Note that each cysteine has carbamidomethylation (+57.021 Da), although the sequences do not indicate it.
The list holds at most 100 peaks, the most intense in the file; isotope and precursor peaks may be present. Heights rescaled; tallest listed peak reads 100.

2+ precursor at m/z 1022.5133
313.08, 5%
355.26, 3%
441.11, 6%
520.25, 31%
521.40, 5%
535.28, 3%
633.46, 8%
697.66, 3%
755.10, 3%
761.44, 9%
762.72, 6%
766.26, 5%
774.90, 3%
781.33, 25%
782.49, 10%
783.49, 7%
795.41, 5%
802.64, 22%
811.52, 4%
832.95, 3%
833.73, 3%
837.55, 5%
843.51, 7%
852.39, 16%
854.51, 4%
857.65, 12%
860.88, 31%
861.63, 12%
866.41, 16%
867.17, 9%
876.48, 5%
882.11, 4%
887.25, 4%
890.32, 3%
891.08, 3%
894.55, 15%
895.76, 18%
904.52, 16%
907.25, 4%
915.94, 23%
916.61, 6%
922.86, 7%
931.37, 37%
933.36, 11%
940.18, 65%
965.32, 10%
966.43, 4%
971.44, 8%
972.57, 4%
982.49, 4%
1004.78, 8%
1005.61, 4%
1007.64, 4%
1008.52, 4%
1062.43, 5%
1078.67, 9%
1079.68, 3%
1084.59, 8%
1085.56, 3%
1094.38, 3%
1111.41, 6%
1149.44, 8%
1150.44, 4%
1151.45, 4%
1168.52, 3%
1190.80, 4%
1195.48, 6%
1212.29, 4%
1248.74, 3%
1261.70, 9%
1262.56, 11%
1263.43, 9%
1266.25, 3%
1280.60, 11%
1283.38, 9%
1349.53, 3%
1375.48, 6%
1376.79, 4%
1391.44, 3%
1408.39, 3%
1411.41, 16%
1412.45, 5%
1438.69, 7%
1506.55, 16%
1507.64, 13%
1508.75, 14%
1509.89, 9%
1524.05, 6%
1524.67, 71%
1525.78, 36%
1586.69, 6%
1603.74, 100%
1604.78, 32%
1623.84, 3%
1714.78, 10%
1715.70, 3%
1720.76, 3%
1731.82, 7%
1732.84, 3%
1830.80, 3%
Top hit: NVVQPMNAQEGDKLPVSAF - very high
Mods: none; Monoisotopic mass: 2043.0095 Da; Mass error: +1.2 ppm; From protein: Pyruvate:ferredoxin oxidoreductase (nifJ_3, A0A136WEC6); Location: 641-659; Protein's organism: Anaerotignum neopropionicum; Precursor neutral mass: 2043.012 Da; Order not fixed by the main ion series: N1-V2, P15-V16
Annotation: 313.08 b3, 441.11 b4, 520.25 y5, 521.40 y5 isotope, 633.46 y6, 761.44 y7, 766.26 b7-NH3, 802.64 y15^2+ or b15-H2O^2+, 854.51 b8, 860.88 b16^2+, 866.41 y16^2+, 876.48 y8, 904.52 b17^2+, 915.94 y17^2+, 933.36 y9, 940.18 b18^2+, 965.32 b9-NH3 or y18^2+, 982.49 b9, 1062.43 y10, 1094.38 b10-NH3, 1111.41 b10, 1168.52 b11, 1261.70 y12, 1283.38 b12, 1375.48 y13, 1411.41 b13, 1412.45 b13 isotope, 1506.55 y14, 1524.67 b14, 1525.78 b14 isotope, 1586.69 y15-NH3, 1603.74 y15, 1604.78 y15 isotope, 1714.78 y16-NH3, 1715.70 y16-NH3 isotope, 1720.76 b16, 1731.82 y16, 1732.84 y16 isotope, 1830.80 y17

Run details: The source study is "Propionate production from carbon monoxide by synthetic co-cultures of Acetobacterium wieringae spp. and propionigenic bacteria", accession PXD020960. Species in the dataset: Acetobacterium wieringae and Anaerotignum neopropionicum DSM 3847. Sample conditions: strain: Acetobacterium wieringae strain JM + Anaerotignum neopropionicum DSM 3847; material: cell pellet; treatment: carbon monoxide with 20 mM acetate; medium: basal medium with 1 mM formate, 0.1 g/L yeast extract, 20 mM acetate, CO/N2/CO2 (50:30:20) headspace; time: day 15; extract: SDS lysate, in-gel trypsin digest; fraction: gel slice 1. Protease: trypsin. MS2 spectra: CID, acquired on LTQ Orbitrap. Fragment masses are of low resolution, good to about 0.5 m/z.